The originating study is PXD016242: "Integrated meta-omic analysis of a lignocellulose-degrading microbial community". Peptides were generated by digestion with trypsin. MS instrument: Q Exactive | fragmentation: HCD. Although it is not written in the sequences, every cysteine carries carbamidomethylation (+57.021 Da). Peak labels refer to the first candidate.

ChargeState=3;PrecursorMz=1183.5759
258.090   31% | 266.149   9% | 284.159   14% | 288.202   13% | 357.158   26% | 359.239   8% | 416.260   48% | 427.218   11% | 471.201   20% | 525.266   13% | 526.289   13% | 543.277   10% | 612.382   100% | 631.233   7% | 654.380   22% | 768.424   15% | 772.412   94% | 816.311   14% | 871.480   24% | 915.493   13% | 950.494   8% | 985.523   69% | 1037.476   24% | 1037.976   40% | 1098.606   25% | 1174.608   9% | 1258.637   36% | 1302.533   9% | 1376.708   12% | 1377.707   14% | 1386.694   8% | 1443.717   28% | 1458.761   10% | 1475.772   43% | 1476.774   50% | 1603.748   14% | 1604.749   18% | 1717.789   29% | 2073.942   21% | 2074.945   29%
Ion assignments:
288.20,y2
359.24,y3
416.26,y4
612.38,y6
772.41,y7
871.48,y8
985.52,y9
1098.61,y10
1258.64,y11
1386.69,y12
1443.72,y13
1603.75,y14
1717.79,y15
2073.94,y18
1037.48,y18++
950.49,b9
1376.71,b13
1475.77,b14
284.16,b3-H2O
543.28,b6-H2O
258.09,int(PC)
357.16,int(VPC)
427.22,int(PLSE)
471.20,int(PCVN)
526.29,int(PLSEV)
631.23,int(PCVNC)
1037.98,y18++ isotope
1377.71,b13 isotope
1476.77,b14 isotope
1604.75,y14 isotope
2074.95,y18 isotope
Proposed sequence: TTVSTAFNKPLSEVPCVNCGQCINVCPVGALR (confidence 0.99)
Chemical formula: C149H246N44O48S4; Calculated mass: 3547.7044 Da; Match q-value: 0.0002; Source protein: Hydrogenase, Fe-only (Cthe_0342, A3DCA1); Protein positions: 176-207; Organism: Acetivibrio thermocellus; Neutral mass: 3547.706 Da; Residues whose order the peaks leave open: T1-K9, P10-E13, P15-V17, P27-V28, L31-R32